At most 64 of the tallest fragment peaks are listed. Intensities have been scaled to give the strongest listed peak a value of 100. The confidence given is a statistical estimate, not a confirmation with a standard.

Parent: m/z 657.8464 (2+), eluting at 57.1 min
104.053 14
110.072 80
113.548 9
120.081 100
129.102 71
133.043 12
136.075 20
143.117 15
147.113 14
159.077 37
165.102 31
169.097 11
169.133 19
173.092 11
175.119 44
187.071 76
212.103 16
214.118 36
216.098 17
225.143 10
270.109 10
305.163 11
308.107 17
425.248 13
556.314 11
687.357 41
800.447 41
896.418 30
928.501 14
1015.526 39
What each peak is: 104.053 [imm M] | 159.077 [a2] | 175.119 [y1] | 187.071 [b2] | 425.248 [y4-NH3] | 556.314 [y5] | 687.357 [y6] | 800.447 [y7] | 928.501 [y8] | 1015.526 [y9]
Sequence: DALSQLMNGPIR, 0.99
Intensity explained: 38%
Cleavages seen: 7 of 11
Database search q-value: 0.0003
Protein match: Retinoid-inducible serine carboxypeptidase (SCPEP1, Q9HB40)
Protein positions: 307-318
Neutral mass: 1313.678 Da
Residues whose order the peaks leave open: D1-A2, N8-I11

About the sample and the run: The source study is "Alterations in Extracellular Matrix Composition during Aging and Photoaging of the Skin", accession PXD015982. The sample analysed here came from Homo sapiens. Cryo-milled skin was extracted step-wise into a cellular fraction (NaCl/CHAPS), a soluble ECM fraction (chaotrope) and an insoluble ECM fraction (CNBr digest). Each fraction was digested by FASP with trypsin and analysed by nanoLC C18 120-min gradient on an LTQ Orbitrap Velos with top-20 CID. Sample conditions: material: skin, forearm (sun-exposed); extract: cellular fraction (NaCl/CHAPS). The digesting enzyme was trypsin. MS/MS acquired on LTQ Orbitrap Velos.